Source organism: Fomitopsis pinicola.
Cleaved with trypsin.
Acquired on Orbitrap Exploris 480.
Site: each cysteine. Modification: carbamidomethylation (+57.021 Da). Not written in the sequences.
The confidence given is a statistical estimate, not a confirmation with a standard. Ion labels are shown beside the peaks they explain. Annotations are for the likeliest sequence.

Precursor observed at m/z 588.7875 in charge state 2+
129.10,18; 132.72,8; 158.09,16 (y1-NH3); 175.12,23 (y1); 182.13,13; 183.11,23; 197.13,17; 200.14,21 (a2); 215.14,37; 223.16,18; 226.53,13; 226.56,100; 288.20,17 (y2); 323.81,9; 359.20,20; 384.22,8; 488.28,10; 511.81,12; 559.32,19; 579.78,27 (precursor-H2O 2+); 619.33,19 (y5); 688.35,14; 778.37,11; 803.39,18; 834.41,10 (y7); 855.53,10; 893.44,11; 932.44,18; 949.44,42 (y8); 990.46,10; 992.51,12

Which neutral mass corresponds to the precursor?
Applying (m/z − 1.00728) × 2 yields 1175.560 Da.

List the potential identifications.
QVDSQMAELR
Confidence: secure
Apparently also in the isolation window: ELEDESLPSR, 2+, precursor 587.78. Ions: 359.20 y3 | 559.32 y5 | 803.39 y7 | 932.44 y8